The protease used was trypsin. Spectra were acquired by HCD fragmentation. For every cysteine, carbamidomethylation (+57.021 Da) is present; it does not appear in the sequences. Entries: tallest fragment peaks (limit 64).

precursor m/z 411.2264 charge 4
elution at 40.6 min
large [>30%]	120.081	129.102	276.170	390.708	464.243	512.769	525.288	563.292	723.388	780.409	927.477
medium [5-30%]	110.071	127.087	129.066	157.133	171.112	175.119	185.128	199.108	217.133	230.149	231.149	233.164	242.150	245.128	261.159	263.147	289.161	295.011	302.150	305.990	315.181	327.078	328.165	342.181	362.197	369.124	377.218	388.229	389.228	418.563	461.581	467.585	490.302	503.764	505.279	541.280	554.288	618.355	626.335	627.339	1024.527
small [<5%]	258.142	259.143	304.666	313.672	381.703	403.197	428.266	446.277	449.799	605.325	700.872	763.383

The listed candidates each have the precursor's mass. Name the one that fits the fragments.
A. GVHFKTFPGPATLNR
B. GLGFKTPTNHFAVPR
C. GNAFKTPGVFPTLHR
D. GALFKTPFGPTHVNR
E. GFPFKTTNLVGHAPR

Answer: D
Series b and y, matched ions: 2 for A, 2 for B, 1 for C, 25 for D and 4 for E.

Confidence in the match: secure
Explained peaks:
175.119 y1+
289.161 y2+
388.229 y3+
525.288 y4+
263.147 y4++
626.335 y5+
313.672 y5++
723.388 y6+
362.197 y6++
780.409 y7+
390.708 y7++
927.477 y8+
464.243 y8++
1024.527 y9+
512.769 y9++
342.181 y9+++
563.292 y10++
627.339 y11++
418.563 y11+++
700.872 y12++
467.585 y12+++
505.279 y13+++
129.066 b2+
242.150 b3+
618.355 b6+
304.666 y5-H2O++
763.383 y7-NH3+
381.703 y7-H2O++
503.764 y9-H2O++
554.288 y10-H2O++
157.133 int(AL-CO)
171.112 int(TP-CO)
185.128 int(AL)
199.108 int(TP)
217.133 int(PF-CO)
230.149 int(KT)
233.164 int(LF-CO)
245.128 int(PF)
261.159 int(LF)
276.170 int(FK)
302.150 int(PFG)
377.218 int(FKT)
403.197 int(TPFG)
490.302 int(LFKT)
110.071 H immonium
120.081 F immonium